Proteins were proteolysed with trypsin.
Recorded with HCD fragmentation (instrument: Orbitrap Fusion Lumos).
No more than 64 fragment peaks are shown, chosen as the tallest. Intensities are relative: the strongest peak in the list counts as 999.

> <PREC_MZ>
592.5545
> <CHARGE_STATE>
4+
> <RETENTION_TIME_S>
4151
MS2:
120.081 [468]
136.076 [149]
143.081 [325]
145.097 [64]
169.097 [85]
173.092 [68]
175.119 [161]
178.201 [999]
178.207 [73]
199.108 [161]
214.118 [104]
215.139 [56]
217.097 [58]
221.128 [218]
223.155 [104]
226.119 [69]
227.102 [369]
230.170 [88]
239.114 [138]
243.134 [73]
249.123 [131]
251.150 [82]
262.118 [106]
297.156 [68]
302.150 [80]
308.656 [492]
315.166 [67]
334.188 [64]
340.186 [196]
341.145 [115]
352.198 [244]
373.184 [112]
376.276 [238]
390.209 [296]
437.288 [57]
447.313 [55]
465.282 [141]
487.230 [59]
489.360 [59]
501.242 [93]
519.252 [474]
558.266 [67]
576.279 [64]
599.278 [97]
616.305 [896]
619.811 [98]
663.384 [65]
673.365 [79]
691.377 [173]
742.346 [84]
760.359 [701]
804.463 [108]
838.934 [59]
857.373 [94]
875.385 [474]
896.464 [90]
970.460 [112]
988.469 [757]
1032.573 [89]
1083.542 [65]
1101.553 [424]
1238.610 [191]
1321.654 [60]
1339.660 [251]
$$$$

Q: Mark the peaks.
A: y_1 (175.119); y_3 (390.209); y_4 (519.252); y_5 (616.305); y_5²⁺ (308.656); y_7 (760.359); y_8 (875.385); y_9 (988.469); y_10 (1101.553); y_11 (1238.610); y_11²⁺ (619.811); y_12 (1339.660); y_16²⁺ (896.464); b_2 (143.081); b_3 (214.118); b_4 (315.166); b_6 (576.279); y_3-NH3 (373.184); y_4-H2O (501.242); y_5-NH3 (599.278); y_7-H2O (742.346); y_8-H2O (857.373); y_9-H2O (970.460); y_10-H2O (1083.542); y_12-H2O (1321.654); y_15-H2O²⁺ (838.934); b_4-H2O (297.156); b_6-H2O (558.266); internal AT-CO (145.097); internal AT (173.092); internal PE-CO (199.108); internal IT (215.139); internal TF-CO (221.128); internal HI-CO (223.155); internal PE (227.102); internal TH (239.114); internal EL (243.134); internal TF (249.123); internal HI (251.150); internal FN (262.118); internal ITH-H2O (334.188); internal PEL (340.186); internal NPE (341.145); internal ITH (352.198); internal LITH (465.282); internal PELITH (691.377); imm F (120.081)

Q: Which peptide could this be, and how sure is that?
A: AAATFNPELITHILDGSPENTR (high)

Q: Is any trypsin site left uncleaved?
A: Zero missed sites.